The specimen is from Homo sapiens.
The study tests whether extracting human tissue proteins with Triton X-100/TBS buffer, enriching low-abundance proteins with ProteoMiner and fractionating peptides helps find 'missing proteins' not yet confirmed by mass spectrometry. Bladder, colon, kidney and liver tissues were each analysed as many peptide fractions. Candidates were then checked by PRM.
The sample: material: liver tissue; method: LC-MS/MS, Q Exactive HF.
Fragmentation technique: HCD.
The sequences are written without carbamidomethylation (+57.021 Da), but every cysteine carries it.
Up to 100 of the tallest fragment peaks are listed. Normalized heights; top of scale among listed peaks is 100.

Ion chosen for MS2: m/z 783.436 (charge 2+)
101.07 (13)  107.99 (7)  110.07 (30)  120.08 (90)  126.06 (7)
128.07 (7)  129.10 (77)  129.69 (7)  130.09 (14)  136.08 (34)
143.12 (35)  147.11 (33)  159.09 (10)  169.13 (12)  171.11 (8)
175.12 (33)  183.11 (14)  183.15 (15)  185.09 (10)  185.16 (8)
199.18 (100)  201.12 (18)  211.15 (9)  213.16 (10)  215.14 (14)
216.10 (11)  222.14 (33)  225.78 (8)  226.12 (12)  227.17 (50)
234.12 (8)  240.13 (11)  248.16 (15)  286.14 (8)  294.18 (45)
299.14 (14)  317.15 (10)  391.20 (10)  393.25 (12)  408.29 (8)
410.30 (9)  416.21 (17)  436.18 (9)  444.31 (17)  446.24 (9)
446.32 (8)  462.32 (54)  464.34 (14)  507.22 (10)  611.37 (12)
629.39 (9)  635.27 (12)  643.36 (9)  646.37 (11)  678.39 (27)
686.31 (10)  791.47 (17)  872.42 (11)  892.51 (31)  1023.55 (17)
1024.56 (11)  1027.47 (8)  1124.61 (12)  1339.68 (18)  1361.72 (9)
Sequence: IITNTMTLGDIVFK (near certain, 99%)
PTMs: none | Monoisotopic mass: 1564.8535 Da | Explained intensity: 46% | Cleavages seen: 9 of 13 | From protein: Fatty acid-binding protein, liver (FABP1, P07148) | Species: Homo sapiens | Precursor neutral mass: 1564.857 Da | Order not fixed by the main ion series: T3-N4, G9-I11
Peak annotations:
- F immonium, 120.08
- y1-H2O, 129.10
- y1-NH3, 130.09
- y1, 147.11
- a2, 199.18
- b2, 227.17
- internal-LGD, 286.14
- y2, 294.18
- internal-TNT-H2O, 299.14
- internal-TNT, 317.15
- y3, 393.25
- y6, 678.39
- y7, 791.47
- y8, 892.51
- y9, 1023.55
- y10, 1124.61
- y12, 1339.68